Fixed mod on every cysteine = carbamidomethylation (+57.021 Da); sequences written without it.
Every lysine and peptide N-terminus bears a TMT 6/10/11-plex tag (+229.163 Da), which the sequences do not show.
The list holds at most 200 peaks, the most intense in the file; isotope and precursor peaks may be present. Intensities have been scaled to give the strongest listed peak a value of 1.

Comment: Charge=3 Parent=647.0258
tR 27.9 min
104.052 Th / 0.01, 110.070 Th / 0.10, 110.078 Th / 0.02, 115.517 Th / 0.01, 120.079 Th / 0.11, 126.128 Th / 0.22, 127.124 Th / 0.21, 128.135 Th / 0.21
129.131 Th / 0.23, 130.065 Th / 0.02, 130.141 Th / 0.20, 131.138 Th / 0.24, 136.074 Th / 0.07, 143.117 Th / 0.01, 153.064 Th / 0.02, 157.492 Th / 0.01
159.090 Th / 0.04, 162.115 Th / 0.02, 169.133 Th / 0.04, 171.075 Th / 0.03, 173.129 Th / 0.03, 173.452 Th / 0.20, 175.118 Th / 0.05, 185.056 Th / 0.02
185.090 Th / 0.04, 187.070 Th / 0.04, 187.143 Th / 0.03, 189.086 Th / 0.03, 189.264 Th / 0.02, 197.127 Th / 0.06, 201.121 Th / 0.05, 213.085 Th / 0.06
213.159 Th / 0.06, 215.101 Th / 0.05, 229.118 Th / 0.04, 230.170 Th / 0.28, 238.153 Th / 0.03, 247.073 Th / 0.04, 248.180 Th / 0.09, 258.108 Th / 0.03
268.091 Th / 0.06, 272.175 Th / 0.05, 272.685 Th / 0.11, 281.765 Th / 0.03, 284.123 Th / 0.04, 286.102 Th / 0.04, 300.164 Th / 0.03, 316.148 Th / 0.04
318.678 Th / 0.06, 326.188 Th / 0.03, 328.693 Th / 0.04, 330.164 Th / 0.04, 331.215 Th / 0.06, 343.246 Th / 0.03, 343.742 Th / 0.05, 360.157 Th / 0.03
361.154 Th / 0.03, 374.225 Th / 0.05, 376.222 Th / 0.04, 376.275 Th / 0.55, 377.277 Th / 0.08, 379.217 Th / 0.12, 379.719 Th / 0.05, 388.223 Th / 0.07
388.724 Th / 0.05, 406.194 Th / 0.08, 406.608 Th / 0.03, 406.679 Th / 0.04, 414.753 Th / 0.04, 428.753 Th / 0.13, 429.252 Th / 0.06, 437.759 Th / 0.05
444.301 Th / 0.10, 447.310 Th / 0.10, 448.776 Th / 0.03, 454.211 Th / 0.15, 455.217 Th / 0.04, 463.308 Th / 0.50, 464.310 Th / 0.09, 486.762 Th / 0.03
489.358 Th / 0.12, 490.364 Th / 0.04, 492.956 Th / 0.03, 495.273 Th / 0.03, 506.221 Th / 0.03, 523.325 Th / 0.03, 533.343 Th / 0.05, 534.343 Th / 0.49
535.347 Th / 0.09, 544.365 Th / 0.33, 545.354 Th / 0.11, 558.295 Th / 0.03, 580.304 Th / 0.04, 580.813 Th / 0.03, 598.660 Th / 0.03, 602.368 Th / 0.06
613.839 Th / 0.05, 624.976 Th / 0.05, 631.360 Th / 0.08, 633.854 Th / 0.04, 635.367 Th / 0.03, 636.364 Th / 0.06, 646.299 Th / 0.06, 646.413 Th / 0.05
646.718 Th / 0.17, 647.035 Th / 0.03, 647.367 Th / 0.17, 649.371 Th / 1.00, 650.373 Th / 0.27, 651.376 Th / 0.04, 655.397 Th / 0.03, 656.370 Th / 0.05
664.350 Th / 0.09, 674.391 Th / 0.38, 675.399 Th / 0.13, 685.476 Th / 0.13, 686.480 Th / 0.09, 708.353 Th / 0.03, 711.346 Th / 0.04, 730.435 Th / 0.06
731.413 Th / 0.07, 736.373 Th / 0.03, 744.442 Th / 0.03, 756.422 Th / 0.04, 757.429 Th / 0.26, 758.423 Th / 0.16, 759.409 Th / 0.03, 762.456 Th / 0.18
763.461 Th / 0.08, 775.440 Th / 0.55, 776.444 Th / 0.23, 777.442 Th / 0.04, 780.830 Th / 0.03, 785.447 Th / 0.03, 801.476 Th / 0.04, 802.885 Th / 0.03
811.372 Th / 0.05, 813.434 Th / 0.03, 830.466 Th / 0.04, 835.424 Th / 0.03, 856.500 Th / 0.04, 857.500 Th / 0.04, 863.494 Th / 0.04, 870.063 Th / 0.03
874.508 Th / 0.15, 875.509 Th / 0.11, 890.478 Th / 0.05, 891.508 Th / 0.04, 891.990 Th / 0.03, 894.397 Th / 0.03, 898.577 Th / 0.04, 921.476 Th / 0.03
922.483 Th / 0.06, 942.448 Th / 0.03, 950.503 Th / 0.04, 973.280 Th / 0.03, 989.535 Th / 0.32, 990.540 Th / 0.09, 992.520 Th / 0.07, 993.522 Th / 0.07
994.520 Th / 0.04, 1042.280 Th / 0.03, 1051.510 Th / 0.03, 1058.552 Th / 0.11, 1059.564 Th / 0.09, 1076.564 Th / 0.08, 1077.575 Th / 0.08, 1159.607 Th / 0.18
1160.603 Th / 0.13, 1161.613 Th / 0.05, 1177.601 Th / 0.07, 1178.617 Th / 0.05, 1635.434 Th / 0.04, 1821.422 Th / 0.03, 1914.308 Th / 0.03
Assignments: y1 +K = 376.275, y2 +S = 463.308, y3 +A = 534.343, y4 +D = 649.371, y5 +I = 762.456, y6 +T = 863.494, b1 +T = 331.215, b2 +I = 444.301, b3 +T = 545.354, b4 +E = 674.391, b5 +T = 775.440, b6 +V = 874.508, b7 +D = 989.535, b8 +S = 1076.564, b9 +T = 1177.601, y4-H2O = 631.360, y5-H2O = 744.442, b5-H2O = 757.429, b6-H2O = 856.500, b8-H2O = 1058.552, b9-H2O = 1159.607, int. ST-H2O = 171.075, int. TV-CO = 173.129, int. DA = 187.070, int. ST = 189.086, int. TV = 201.121, int. VD = 215.101, int. ID = 229.118, int. TVD = 316.148, int. ETV = 330.164, intact tag = 230.170, reporter = 126.128, reporter = 127.124, reporter = 128.135, reporter = 129.131, reporter = 130.141, reporter = 131.138, y1 isotope = 377.277, y2 isotope = 464.310, y3 isotope = 535.347, y4 isotope = 650.373, y4 2nd isotope = 651.376, b4 isotope = 675.399, y5 isotope = 763.461, b5 isotope = 776.444, b5 2nd isotope = 777.442, b6-H2O isotope = 857.500, b6 isotope = 875.509, b7 isotope = 990.540, b8-H2O isotope = 1059.564, b8 isotope = 1077.575, b9-H2O isotope = 1160.603, b9-H2O 2nd isotope = 1161.613
Peptide call: TITETVDSTIDASK - 0.99
Modifications: only the fixed ones
Calculated mass: 1938.0563 Da
Precursor error: -0.4 ppm
From protein: Alanine-tRNA ligase (At2g45060, Q94AZ5)
Position in protein: 59-72
Protein's organism: Arabidopsis thaliana
Observed mass: 1938.056 Da
Stretches of unproven order: none

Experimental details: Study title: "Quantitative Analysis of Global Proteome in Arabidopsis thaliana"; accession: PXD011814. The sample material stems from Arabidopsis thaliana. Conditions of this sample: material: seedling. Proteins were cut into peptides with trypsin. Instrument: Q Exactive (fragmentation by HCD).